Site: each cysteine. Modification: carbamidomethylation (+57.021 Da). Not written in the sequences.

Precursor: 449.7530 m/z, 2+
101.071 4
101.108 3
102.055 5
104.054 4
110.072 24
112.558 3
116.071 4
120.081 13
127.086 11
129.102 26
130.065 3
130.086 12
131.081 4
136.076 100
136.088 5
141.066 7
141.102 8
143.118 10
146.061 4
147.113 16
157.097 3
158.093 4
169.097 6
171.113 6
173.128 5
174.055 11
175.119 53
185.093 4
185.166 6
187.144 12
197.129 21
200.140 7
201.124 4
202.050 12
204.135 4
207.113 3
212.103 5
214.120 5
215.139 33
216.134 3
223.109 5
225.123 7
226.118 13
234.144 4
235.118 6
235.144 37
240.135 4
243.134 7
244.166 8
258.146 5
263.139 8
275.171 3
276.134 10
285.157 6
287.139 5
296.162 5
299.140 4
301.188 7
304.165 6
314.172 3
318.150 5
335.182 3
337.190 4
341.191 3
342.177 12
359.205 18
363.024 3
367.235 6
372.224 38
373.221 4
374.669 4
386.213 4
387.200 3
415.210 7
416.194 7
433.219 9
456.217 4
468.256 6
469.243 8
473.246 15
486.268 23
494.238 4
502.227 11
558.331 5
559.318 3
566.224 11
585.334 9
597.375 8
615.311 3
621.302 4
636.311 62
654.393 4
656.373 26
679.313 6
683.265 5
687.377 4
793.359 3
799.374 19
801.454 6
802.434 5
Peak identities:
y1: 147.113
y2: 275.171
y3: 372.224
y4: 486.268
y5: 585.334
y6: 656.373
b2: 243.134
b3: 314.172
y1-H2O: 129.102
y1-NH3: 130.086
y2-NH3: 258.146
y4-H2O: 468.256
y4-NH3: 469.243
b2-H2O: 225.123
b3-H2O: 296.162
a1: 102.055
a2: 215.139
Q immonium: 101.071
K immonium: 101.108
Best match: ELAVNPQK
Estimated probability: 99%
Mods: none | Calculated mass: 897.4920 Da | Intensity explained: 24% | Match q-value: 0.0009 | Neutral mass: 897.491 Da | Stretches of unproven order: E1-L2

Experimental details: The digesting enzyme was trypsin. Precursors were fragmented using HCD.